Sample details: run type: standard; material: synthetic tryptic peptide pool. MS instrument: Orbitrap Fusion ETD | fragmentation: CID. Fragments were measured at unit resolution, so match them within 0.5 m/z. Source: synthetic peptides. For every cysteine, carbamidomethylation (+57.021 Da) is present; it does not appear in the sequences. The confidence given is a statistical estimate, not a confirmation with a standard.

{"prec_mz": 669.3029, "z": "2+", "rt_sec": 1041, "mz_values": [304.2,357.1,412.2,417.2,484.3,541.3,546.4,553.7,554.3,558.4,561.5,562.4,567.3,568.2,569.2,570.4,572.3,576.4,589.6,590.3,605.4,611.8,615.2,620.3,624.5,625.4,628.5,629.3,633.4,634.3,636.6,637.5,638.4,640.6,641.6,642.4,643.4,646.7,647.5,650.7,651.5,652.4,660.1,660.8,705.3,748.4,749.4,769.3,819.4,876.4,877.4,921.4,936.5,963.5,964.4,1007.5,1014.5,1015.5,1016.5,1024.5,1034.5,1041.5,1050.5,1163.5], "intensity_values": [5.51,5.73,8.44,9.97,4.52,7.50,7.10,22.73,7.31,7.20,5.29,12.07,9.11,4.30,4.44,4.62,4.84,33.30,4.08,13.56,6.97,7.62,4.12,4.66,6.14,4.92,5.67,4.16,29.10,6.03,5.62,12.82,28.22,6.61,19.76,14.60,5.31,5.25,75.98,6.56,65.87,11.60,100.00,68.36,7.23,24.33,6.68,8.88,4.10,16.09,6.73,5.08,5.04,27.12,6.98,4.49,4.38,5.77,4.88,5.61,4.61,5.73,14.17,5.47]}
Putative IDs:
  DATSSQDSELER - 90%
PTMs: none; Bonds covered: 11 of 11; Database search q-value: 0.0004; Cleavage: one end was not made by the enzyme; Order not fixed by the main ion series: none
Fragment assignments: precursor-H2O++ (660.1), y10++ (576.4), y5 (633.4), y8 (963.5), y6 (748.4), y7 (876.4), y9 (1050.5), b6 (590.3), y3 (417.2), y10-H2O++ (567.3), y11++ (611.8), b7 (705.3), y4 (546.4), y8 isotope (964.4), y7 isotope (877.4), y6 isotope (749.4), y5 isotope (634.3), b4-H2O (357.1), y2 (304.2), b11 (1163.5), b9 (921.4), b6-H2O (572.3), b10 (1034.5)